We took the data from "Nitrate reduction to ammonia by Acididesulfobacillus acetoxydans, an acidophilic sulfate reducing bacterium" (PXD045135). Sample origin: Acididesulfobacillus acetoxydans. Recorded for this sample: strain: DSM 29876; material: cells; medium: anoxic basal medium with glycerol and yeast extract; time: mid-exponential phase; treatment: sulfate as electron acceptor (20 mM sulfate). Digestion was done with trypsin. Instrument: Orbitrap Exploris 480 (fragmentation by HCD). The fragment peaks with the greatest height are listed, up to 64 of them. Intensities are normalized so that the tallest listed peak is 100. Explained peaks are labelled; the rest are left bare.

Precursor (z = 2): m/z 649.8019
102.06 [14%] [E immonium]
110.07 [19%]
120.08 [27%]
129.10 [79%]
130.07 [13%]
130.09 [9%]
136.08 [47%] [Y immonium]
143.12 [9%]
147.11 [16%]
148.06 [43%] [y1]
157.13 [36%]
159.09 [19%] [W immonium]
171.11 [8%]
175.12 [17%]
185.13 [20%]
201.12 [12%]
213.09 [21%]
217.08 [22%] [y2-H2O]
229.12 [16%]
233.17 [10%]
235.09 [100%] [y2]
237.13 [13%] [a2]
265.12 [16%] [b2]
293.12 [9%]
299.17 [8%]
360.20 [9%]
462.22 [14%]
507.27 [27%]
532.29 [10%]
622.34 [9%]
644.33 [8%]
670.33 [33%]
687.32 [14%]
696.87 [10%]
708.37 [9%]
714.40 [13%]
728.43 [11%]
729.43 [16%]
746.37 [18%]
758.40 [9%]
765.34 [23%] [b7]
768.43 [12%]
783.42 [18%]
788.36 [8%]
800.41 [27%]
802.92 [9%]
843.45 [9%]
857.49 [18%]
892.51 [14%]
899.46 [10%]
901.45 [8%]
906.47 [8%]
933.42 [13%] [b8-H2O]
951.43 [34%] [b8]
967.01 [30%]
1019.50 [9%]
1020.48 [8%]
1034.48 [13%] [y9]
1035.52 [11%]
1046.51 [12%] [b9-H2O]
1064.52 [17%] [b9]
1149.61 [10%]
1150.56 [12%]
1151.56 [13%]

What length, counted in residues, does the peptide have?
Peptide length = 11 residues.

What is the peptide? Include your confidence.
YTKAGEDWLSE
Confidence: 99%
Other candidates: n/a